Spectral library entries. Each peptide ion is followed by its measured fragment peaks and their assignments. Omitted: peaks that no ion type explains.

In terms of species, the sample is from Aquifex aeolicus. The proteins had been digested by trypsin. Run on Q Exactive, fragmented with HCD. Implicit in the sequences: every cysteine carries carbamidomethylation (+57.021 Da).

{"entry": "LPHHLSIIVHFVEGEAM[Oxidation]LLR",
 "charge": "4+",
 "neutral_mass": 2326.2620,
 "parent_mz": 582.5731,
 "mass": [175.119,183.149,201.122,211.144,213.160,235.120,242.666,274.664,278.184,288.202,310.183,330.193,372.178,401.287,484.324,485.261,548.321,555.362,574.338,574.841,619.363,647.870,685.378,697.413,741.421,761.929,762.433,790.441,798.451,805.427,854.959,870.464,890.480,934.458,1010.620,1033.534,1180.606],
 "abundance": [46,12,18,17,14,39,19,13,32,58,17,13,13,100,40,24,52,28,30,37,29,34,32,26,20,16,26,26,23,26,36,28,19,50,28,21,14],
 "label": ["y1","a2","internal LS","b2","internal IV","internal PH","y4-64(2+)","y4(2+)","y5-64(2+)","y2","y5(2+)","b3-18","internal PHH","y3","y4-64","b4","y4","y5-64","b10(2+)","b10(2+)+i","y5","b11(2+)","b6","b12(2+)","y7-64","b13(2+)","b13(2+)+i","b14(2+)","b7","y7","b15(2+)","y8-64","b16(2+)","y8","b9","y9","y10"]}
ID confidence: 0.99